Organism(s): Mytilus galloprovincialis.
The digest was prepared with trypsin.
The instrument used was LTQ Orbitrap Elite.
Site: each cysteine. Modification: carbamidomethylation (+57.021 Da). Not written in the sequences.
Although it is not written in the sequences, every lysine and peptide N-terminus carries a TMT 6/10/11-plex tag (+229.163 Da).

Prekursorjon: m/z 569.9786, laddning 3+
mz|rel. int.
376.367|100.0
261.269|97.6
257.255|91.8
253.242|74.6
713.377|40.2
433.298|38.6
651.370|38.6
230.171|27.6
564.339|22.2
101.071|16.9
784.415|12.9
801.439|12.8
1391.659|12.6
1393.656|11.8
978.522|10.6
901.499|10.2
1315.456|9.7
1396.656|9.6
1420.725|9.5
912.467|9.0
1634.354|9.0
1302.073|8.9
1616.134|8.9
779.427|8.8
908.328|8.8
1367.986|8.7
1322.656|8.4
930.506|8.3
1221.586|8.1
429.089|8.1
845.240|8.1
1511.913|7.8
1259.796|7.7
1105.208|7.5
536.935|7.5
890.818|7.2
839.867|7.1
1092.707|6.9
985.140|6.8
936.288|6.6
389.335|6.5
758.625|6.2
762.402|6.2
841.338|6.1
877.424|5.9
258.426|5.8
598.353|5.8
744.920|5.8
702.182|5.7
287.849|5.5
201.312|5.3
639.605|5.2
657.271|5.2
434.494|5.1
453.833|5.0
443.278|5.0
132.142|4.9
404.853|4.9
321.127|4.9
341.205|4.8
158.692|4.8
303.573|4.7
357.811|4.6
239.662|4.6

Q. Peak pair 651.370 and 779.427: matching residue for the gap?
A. The observed gap, 128.057, agrees with the residue mass of glutamine (Q), 128.059.

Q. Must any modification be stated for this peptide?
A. No, none to report.

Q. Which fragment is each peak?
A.
y2 +GK 433.298
y3 +M 564.339
y4 +S 651.370
y5 +Q 779.427
y7 +AQ 978.522
b5 801.439
y5-NH3 762.402
b3-NH3 598.353
b4-NH3 713.377
b5-NH3 784.415
b6-NH3 912.467
Q immonium 101.071
tag ion 230.171

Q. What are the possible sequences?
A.
1) TRQDAQQSMGK, very high, 99%

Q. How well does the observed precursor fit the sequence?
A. Error in ppm: 0.0 (calculated m/z 569.9786).